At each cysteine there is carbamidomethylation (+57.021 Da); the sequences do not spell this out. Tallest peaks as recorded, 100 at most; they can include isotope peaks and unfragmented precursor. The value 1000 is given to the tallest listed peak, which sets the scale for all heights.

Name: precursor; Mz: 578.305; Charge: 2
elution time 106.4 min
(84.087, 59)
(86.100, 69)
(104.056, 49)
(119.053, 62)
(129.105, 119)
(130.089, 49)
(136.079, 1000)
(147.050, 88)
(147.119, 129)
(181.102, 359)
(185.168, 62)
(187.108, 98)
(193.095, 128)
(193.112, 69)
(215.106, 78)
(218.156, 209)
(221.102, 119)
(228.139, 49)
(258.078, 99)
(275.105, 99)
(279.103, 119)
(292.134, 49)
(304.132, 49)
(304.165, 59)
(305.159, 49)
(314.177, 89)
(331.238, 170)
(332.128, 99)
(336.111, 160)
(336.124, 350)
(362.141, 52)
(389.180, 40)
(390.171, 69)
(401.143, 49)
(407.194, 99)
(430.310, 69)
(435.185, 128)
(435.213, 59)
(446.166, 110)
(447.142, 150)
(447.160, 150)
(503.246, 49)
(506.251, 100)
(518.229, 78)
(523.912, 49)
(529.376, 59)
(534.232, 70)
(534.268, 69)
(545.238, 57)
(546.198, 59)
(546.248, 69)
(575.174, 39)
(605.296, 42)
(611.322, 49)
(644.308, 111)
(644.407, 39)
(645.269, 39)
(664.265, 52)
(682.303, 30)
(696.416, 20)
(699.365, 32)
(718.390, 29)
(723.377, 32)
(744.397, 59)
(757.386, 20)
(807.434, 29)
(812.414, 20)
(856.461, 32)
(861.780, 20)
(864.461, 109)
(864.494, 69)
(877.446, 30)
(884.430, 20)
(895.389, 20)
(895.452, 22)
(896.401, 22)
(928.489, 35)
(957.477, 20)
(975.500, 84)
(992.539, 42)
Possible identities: {"YQGYDVVIAK": "90%"}
Formula: C54H82N12O16
Monoisotopic mass: 1154.5972 Da
Share of listed intensity explained: 29%
Cleavages seen: 6 of 9
Explained peaks:
129.105 → y1-H2O
130.089 → y1-NH3
136.079 → imm. Y
218.156 → y2
275.105 → b2-NH3
292.134 → b2
331.238 → y3
332.128 → b3-NH3
430.310 → y4
529.376 → y5
644.407 → y6
864.494 → y8

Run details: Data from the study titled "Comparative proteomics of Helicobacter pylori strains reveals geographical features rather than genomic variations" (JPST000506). The study profiles the whole proteomes of 7 Helicobacter pylori strains by LC-MS/MS. It searches the data against a non-redundant tryptic peptide database built from 52 sequenced H. pylori genomes, so that strains without a sequenced genome can also be analysed. Strains are clustered by proteome profile and compared with genome-based clustering, and phosphorylation sites are identified. Conditions of this sample: organism: Helicobacter pylori. The peptides come from proteins digested with trypsin.